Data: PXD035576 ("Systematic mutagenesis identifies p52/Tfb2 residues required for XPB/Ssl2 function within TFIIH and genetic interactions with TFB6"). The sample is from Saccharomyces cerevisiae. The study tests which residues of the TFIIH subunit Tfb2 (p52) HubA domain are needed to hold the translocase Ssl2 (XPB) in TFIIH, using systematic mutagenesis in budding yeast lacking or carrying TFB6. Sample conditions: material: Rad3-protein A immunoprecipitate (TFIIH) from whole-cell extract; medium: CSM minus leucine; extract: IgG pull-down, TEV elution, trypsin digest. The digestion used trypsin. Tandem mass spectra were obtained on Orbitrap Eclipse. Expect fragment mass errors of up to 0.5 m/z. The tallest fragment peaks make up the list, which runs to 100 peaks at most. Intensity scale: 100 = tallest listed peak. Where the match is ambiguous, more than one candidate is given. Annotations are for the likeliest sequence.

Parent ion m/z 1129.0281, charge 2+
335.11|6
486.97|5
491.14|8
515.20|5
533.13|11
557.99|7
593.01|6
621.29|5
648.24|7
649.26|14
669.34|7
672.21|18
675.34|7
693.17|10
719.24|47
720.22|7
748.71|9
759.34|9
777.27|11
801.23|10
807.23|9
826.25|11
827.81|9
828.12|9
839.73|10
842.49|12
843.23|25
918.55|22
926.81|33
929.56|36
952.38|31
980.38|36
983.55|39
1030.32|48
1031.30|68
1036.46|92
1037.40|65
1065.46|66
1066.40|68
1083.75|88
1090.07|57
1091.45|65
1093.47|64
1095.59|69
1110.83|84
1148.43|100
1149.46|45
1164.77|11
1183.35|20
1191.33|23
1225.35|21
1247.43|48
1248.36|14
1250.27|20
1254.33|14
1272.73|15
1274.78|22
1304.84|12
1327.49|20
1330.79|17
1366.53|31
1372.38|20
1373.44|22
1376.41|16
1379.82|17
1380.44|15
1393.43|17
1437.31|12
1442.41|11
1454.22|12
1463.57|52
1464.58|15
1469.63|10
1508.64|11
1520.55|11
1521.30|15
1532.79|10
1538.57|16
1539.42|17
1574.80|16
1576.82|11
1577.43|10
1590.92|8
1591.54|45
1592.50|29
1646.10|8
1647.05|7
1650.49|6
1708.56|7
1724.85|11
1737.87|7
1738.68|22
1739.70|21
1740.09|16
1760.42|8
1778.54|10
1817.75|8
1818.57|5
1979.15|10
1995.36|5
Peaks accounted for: {"533.13": "y5", "719.24": "y6", "1091.45": "y10", "1148.43": "y11", "1247.43": "y12", "1376.41": "y13", "1463.57": "y14", "1591.54": "y16", "1738.68": "y17", "926.81": "y18^2", "1036.46": "y20^2", "1093.47": "y21^2", "1538.57": "b16", "1724.85": "b17", "515.20": "y5-18", "801.23": "y7-17", "648.24": "b6-18", "649.26": "b6-17", "777.27": "b8-17", "1520.55": "b16-18", "491.14": "a5", "720.22": "y6 isotope", "1149.46": "y11 isotope", "1248.36": "y12 isotope", "1464.58": "y14 isotope", "1539.42": "b16 isotope", "1592.50": "y16 isotope", "1739.70": "y17 isotope"}
Best hit: ANGYIFGASEVGGDTVWAEASR
Match probability: 0.99
Modifications: none | Molecular formula: C99H145N27O34 | Calculated mass: 2256.0447 Da | Error: -1.4 ppm | Bond coverage: 12 of 21 | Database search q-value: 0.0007 | Taxon: Saccharomyces cerevisiae | Residues whose order the peaks leave open: G3-Y4, G7-A8, G13-V16, A18-R22